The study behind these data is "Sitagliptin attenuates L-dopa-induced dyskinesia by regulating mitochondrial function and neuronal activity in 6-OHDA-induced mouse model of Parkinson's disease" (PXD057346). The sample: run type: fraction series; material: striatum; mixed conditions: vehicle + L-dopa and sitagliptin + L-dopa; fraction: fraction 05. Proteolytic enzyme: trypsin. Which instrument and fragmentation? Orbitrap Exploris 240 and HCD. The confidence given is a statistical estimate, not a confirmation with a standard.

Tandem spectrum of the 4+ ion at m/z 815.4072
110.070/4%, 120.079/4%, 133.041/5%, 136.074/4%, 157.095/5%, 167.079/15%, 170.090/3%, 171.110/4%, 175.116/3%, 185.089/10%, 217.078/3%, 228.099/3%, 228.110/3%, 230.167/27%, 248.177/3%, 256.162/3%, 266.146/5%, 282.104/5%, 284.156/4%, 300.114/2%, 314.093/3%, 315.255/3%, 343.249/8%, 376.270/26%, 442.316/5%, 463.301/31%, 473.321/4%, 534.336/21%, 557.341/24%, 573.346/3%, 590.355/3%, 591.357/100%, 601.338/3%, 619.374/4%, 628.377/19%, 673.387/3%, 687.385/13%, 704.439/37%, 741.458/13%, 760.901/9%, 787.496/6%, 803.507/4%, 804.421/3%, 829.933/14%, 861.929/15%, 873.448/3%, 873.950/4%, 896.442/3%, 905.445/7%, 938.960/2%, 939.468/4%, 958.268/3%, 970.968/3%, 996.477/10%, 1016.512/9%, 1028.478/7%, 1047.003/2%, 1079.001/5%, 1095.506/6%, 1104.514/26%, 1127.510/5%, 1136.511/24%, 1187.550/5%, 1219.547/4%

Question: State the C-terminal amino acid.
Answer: The residue is lysine (K).

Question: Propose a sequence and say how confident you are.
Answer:
1. [TMT6plex]-LVDAIC[Carbamidomethyl]DK[TMT6plex]M[Oxidation]SDSMDTDPSVLGASK[TMT6plex] | 99%

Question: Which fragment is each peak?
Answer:
376.270 → y1
463.301 → y2
534.336 → y3
591.357 → y4
704.439 → y5
803.507 → y6
343.249 → b1
442.316 → b2
557.341 → b3
628.377 → b4
741.458 → b5
1016.512 → b7
687.385 → b8++
760.901 → b9++
804.421 → b10++
861.929 → b11++
905.445 → b12++
970.968 → b13++
1028.478 → b14++
1079.001 → b15++
1136.511 → b16++
573.346 → y4-H2O
896.442 → b12-H2O++
1127.510 → b16-H2O++
1219.547 → b18-H2O++
315.255 → a1
157.095 → internal-PS-CO
167.079 → internal-PS-H2O
171.110 → internal-LG
185.089 → internal-PS
217.078 → internal-DT
266.146 → internal-PSV-H2O
282.104 → internal-DPS-H2O
284.156 → internal-PSV
300.114 → internal-DPS
133.041 → imm(C(cam))
230.167 → intact tag

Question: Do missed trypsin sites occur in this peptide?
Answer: missed=1; after K8.

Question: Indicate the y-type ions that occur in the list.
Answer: y1, y2, y3, y4, y5 and y6.

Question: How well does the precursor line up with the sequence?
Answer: -13.5 ppm, based on a calculated m/z of 815.4182.